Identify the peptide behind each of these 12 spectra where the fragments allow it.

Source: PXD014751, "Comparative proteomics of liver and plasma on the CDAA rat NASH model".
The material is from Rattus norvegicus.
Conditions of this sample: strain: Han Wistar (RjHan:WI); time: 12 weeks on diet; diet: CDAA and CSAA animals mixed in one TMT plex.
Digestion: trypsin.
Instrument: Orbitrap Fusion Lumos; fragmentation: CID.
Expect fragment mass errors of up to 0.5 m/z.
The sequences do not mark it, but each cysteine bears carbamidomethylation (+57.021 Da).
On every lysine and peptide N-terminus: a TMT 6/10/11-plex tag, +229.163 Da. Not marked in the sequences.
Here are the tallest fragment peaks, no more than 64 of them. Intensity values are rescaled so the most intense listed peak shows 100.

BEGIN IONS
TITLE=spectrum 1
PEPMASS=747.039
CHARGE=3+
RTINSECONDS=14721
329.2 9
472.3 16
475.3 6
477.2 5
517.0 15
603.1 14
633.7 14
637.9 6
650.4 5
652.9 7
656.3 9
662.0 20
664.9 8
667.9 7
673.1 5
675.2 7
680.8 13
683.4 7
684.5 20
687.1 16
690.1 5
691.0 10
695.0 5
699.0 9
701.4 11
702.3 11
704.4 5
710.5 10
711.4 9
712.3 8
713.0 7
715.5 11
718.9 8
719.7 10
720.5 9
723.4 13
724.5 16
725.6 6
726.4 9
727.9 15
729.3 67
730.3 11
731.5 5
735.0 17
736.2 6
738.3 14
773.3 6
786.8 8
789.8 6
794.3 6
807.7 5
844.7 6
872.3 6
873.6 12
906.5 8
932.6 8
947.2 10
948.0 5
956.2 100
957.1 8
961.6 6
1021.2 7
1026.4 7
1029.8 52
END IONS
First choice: VVTVFSVADGYSENNVFY
Confidence: 60%
Ions assigned:
* 329.2 = y2 or b1
* 603.1 = b10(2+)
* 656.3 = y5
* 684.5 = b11(2+)
* 718.9 = b12-H2O(2+)
* 727.9 = b12(2+)
* 872.3 = y7
* 947.2 = b16-H2O(2+) or y17-H2O(2+)
* 956.2 = b16(2+)
* 961.6 = b7
* 1029.8 = b17(2+)

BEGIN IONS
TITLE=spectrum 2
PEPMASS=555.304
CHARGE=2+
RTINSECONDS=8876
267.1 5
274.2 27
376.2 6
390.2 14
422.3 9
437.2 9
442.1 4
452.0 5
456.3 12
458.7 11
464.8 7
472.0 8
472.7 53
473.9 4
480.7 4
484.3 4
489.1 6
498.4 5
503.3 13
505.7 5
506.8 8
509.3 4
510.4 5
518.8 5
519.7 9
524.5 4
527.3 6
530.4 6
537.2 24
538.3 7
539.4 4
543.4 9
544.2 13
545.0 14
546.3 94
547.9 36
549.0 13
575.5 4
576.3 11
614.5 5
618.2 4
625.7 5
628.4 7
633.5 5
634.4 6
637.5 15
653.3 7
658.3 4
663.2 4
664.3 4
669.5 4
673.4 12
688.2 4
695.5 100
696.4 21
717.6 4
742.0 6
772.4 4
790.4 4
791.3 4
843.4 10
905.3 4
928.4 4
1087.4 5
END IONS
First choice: EVSQVATF
Confidence: 95%
Ions assigned:
* 267.1 = y2
* 437.2 = y4
* 527.3 = b3-H2O
* 546.3 = precursor-H2O(2+)
* 673.4 = b4
* 772.4 = b5
* 843.4 = b6

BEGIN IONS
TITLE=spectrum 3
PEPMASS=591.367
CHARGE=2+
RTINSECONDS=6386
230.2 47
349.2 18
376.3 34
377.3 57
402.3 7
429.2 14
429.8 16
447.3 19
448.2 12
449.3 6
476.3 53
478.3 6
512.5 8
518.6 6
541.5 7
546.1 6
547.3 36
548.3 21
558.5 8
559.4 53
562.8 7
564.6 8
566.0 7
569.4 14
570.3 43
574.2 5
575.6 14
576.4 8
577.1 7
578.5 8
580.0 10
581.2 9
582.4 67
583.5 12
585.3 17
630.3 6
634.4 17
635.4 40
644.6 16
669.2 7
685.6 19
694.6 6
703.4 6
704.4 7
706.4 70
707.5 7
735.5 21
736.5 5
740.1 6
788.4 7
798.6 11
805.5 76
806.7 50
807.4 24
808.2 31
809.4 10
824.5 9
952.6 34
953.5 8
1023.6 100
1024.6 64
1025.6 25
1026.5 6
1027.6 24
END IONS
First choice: FVASTAK
Confidence: 99%
Ions assigned:
* 349.2 = a1
* 376.3 = y1
* 377.3 = b1
* 429.2 = y2-H2O
* 447.3 = y2
* 476.3 = b2
* 547.3 = b3
* 582.4 = precursor-H2O(2+)
* 634.4 = b4
* 635.4 = y4
* 706.4 = y5
* 735.5 = b5
* 736.5 = b5 iso1
* 805.5 = y6
* 806.7 = y6 iso1

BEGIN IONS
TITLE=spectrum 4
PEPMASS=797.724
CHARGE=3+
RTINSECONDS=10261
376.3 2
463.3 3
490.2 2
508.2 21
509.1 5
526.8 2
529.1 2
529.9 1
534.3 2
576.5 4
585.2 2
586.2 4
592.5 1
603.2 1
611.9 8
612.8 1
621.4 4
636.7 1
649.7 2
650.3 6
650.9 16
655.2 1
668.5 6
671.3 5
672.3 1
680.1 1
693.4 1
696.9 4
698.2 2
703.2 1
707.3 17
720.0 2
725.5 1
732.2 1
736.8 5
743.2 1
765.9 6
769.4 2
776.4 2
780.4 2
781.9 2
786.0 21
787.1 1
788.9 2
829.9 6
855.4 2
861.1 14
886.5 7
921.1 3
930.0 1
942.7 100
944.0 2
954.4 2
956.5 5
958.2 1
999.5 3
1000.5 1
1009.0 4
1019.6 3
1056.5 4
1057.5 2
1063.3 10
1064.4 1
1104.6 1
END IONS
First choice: TTDGVYEGVAIGGDRYPGSTF
Confidence: 90%
Ions assigned:
* 508.2 = y5
* 509.1 = y5 iso1
* 668.5 = b11(2+)
* 671.3 = y6
* 672.3 = y6 iso1
* 696.9 = b12(2+)
* 861.1 = b15(2+)
* 942.7 = b16(2+)
* 999.5 = y9
* 1000.5 = y9 iso1
* 1019.6 = b18(2+)
* 1056.5 = y10
* 1057.5 = y10 iso1
* 1063.3 = b19(2+)

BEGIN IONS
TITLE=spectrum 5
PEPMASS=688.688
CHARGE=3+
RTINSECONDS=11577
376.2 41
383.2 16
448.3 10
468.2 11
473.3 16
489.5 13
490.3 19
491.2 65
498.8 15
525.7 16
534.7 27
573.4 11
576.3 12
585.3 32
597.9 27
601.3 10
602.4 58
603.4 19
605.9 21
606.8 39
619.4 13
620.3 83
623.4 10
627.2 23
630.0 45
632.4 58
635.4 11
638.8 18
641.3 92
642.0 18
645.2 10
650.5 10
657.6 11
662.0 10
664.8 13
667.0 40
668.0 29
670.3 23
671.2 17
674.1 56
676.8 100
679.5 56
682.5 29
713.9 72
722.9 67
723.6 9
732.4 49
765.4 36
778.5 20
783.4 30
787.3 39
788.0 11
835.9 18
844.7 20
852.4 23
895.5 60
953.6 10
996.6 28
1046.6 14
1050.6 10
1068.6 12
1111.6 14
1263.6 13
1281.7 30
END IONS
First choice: LFLEYTDTS[Dehydrated]YEDK
Confidence: 75%
Close rivals: LFLEYTDT[Dehydrated]SYEDK (10%)
Ions assigned (best match):
* 376.2 = y1
* 490.3 = b2
* 491.2 = y2
* 498.8 = b6(2+)
* 534.7 = y7(2+)
* 585.3 = y8(2+)
* 597.9 = b8-H2O(2+)
* 606.8 = b8(2+)
* 620.3 = y3
* 632.4 = b9-H2O(2+)
* 641.3 = b9(2+)
* 667.0 = y9(2+)
* 713.9 = b10-H2O(2+)
* 722.9 = b10(2+)
* 732.4 = b4
* 778.5 = b11-H2O(2+)
* 783.4 = y4
* 787.3 = b11(2+)
* 788.0 = y11(2+)
* 835.9 = b12-H2O(2+)
* 852.4 = y5
* 895.5 = b5
* 953.6 = y6
* 996.6 = b6
* 1068.6 = y7
* 1111.6 = b7
* 1263.6 = b9-H2O
* 1281.7 = b9

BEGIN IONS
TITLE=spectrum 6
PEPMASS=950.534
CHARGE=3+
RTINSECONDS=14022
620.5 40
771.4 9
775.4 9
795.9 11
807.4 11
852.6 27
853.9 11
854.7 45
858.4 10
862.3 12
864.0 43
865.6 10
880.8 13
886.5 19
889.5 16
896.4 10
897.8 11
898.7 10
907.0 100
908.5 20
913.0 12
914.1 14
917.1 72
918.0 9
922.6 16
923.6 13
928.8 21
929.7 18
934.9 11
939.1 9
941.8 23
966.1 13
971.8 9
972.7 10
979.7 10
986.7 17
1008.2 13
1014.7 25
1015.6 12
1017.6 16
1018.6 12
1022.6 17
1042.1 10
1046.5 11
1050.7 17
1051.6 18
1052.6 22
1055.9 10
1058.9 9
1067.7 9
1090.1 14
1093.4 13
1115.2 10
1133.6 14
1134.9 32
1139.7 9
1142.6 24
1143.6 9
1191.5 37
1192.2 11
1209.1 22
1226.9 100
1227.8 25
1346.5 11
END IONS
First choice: LNPNFLVDFGKEPLGPALAHEL
Confidence: 99%
Ions assigned:
* 807.4 = y8
* 852.6 = b11(2+)
* 854.7 = y14(2+)
* 864.0 = b20(3+)
* 907.0 = b21(3+)
* 917.1 = b12(2+)
* 1017.6 = y10
* 1018.6 = y10 iso1
* 1050.7 = b15(2+)
* 1134.9 = b17(2+)
* 1142.6 = b8
* 1143.6 = b8 iso1
* 1191.5 = b18(2+)
* 1226.9 = b19(2+)

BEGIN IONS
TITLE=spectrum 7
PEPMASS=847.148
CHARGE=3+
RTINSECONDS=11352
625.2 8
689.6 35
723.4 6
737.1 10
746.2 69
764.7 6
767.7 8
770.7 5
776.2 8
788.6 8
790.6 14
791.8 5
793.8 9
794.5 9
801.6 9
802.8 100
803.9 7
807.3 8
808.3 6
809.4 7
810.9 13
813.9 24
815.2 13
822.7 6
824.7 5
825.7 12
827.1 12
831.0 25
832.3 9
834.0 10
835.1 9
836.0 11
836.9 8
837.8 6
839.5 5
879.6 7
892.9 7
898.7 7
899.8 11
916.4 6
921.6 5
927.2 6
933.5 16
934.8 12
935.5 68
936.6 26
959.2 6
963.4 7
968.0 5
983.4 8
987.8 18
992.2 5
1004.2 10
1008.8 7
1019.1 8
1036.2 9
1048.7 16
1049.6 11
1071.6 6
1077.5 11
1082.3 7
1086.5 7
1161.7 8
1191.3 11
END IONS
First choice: no confident match

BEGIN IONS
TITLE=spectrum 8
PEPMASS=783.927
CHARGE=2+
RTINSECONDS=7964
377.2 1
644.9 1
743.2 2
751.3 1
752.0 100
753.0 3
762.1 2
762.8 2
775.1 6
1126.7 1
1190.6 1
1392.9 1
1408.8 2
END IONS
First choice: FAM[Oxidation]TNQILVER
Confidence: 60%
Ions assigned:
* 377.2 = b1
* 775.1 = precursor-H2O(2+)
* 1392.9 = b10

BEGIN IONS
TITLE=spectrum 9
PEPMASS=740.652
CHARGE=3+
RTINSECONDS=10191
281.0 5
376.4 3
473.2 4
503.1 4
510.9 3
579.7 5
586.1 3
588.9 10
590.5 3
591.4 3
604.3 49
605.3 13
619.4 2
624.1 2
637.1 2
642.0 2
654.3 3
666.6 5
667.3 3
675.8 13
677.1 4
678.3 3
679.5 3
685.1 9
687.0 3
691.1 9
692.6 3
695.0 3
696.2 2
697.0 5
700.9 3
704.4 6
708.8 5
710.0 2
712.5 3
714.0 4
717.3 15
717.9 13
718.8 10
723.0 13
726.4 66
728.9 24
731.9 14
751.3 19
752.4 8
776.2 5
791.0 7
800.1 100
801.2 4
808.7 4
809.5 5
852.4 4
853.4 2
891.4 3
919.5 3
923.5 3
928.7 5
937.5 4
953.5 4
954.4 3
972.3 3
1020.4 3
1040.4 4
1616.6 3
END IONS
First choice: TCADVDECSTTFPCSQL
Confidence: 90%
Ions assigned:
* 473.2 = b2-H2O
* 604.3 = y5
* 605.3 = y5 iso1
* 675.8 = b10-H2O(2+)
* 677.1 = b4
* 685.1 = b10(2+)
* 726.4 = b11-H2O(2+)
* 751.3 = y6
* 752.4 = y6 iso1
* 776.2 = b5
* 800.1 = b12-H2O(2+)
* 808.7 = b12(2+)
* 852.4 = y7
* 853.4 = y7 iso1
* 891.4 = b6
* 937.5 = b14(2+)
* 953.5 = y8
* 954.4 = y8 iso1
* 1020.4 = b7
* 1040.4 = y9
* 1616.6 = b12

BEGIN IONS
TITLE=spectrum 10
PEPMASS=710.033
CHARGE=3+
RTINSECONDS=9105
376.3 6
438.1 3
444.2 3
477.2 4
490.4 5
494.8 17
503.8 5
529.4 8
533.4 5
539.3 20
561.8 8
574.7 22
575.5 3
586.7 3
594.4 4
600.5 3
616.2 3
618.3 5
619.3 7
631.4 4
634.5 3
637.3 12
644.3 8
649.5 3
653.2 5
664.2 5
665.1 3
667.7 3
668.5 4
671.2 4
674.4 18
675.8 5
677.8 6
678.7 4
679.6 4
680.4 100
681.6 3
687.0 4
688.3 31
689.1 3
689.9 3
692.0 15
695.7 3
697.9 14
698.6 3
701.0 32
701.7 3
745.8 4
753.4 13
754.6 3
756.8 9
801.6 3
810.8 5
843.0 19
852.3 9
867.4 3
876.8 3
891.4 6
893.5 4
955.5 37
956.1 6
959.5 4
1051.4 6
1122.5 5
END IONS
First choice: LFQSSTIAAQVHDGPQEA
Confidence: 99%
Ions assigned:
* 444.2 = y4
* 490.4 = b2
* 539.3 = b8(2+)
* 561.8 = y11(2+)
* 574.7 = b9(2+)
* 616.2 = y6
* 688.3 = b11(2+)
* 753.4 = y7
* 756.8 = b12(2+)
* 843.0 = b14(2+)
* 852.3 = y8
* 955.5 = b16(2+)
* 1051.4 = y10
* 1122.5 = y11

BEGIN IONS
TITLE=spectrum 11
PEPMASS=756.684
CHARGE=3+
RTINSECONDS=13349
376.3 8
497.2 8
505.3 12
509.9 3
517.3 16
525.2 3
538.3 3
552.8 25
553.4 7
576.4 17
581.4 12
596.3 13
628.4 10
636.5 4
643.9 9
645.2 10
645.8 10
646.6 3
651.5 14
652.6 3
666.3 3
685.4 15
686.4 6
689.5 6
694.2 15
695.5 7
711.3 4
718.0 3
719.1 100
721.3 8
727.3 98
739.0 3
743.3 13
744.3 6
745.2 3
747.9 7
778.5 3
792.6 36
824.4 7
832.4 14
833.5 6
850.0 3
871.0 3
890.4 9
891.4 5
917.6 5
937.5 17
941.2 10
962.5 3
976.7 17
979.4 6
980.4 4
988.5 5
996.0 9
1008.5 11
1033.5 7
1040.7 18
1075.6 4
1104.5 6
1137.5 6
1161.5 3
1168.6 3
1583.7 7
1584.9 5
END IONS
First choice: LCGGDDDAAGQFFPEAAQVA
Confidence: 90%
Ions assigned:
* 517.3 = b8(2+)
* 552.8 = b9(2+)
* 581.4 = b10(2+)
* 645.2 = b11(2+)
* 685.4 = y7
* 686.4 = y7 iso1
* 719.1 = b12(2+)
* 727.3 = b19(3+)
* 792.6 = b13(2+)
* 832.4 = y8
* 833.5 = y8 iso1
* 941.2 = b16(2+)
* 976.7 = b17(2+)
* 979.4 = y9
* 980.4 = y9 iso1
* 1033.5 = b8
* 1040.7 = b18(2+)
* 1104.5 = b9
* 1161.5 = b10
* 1583.7 = b13
* 1584.9 = b13 iso1

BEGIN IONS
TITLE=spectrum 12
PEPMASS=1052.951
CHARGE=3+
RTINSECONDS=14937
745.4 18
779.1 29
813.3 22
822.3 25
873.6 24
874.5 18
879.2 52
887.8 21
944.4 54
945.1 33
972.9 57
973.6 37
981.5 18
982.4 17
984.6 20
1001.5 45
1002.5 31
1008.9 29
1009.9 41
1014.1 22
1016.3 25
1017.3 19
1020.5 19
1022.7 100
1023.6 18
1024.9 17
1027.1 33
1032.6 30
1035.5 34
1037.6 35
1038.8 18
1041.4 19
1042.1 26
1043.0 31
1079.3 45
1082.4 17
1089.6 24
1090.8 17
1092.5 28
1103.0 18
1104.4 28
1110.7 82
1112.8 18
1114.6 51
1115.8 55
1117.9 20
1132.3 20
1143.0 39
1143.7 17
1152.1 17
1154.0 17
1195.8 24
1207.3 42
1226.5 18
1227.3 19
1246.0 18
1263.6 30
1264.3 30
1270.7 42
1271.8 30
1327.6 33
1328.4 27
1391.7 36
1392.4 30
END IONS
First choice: LLVIPIDGS[Dehydrated]HWLSMLGVIQQLQQK
Confidence: 30%
Close rivals: LLVIPIDGSHWLS[Dehydrated]MLGVIQQLQQK (30%); LLVIPID[Dehydrated]GSHWLSMLGVIQQLQQK (25%)
Ions assigned (best match):
* 745.4 = y4
* 822.3 = b13(2+)
* 873.6 = y5
* 887.8 = b14(2+)
* 944.4 = b15(2+)
* 972.9 = b16(2+)
* 984.6 = y6-NH3
* 1001.5 = y6
* 1002.5 = y6 iso1
* 1114.6 = y7
* 1143.0 = b19(2+)
* 1195.8 = y8-H2O
* 1263.6 = b21(2+)
* 1270.7 = y9
* 1271.8 = y9 iso1
* 1327.6 = b22(2+)
* 1391.7 = b23(2+)